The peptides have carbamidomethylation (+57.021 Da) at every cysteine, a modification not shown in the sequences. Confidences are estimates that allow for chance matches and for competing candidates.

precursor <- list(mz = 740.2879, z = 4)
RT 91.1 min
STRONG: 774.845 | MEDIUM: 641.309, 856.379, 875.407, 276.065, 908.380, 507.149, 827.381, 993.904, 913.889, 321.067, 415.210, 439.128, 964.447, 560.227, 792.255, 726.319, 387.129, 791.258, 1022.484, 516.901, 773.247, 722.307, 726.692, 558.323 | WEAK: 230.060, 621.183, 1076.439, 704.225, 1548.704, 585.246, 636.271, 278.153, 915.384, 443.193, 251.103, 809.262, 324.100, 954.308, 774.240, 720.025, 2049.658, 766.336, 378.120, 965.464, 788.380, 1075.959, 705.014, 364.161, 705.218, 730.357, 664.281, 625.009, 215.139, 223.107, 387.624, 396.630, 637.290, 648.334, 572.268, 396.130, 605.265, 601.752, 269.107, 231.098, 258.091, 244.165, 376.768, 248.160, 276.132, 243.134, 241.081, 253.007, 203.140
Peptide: CCWNTSYCDYPCQQAHWPEHMK (0.99)
Formula: C126H172N36O38S5
Calculated monoisotopic mass: 2957.1237 Da
Backbone bonds with an ion: 14 of 21
Measured neutral mass: 2957.122 Da
Residues the ladder does not order: T5-S6, C12-A15, P18-E19, M21-K22
Labelled peaks: internal SY-CO (223.107), internal SY (251.103), internal PC (258.091), internal HM (269.107), internal CD (276.065), y2 (278.153), b2 (321.067), internal YC (324.100), internal PEH (364.161), y3 (415.210), internal YCD (439.128), b3 (507.149), y12 3+ (516.901), internal PCQQA (585.246), b4 (621.183), y10-H2O 2+ (637.290), y5 (641.309), b5-H2O (704.225), b5-NH3 (705.218), internal PCQQAH (722.307), y11 2+ (726.319), y12-NH3 2+ (766.336), y12 2+ (774.845), b6-H2O (791.258), b6-NH3 (792.255), b6 (809.262), y6 (827.381), y13 2+ (856.379), y14 2+ (913.889), b7-H2O (954.308), y7 (964.447), y15 2+ (993.904), y12 (1548.704)

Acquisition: Taxonomy: Homo sapiens. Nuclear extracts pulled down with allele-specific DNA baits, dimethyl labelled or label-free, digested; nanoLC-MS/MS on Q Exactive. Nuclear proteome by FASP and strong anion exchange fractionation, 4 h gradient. Conditions of this sample: strain: LoVo. Fragmentation method: HCD.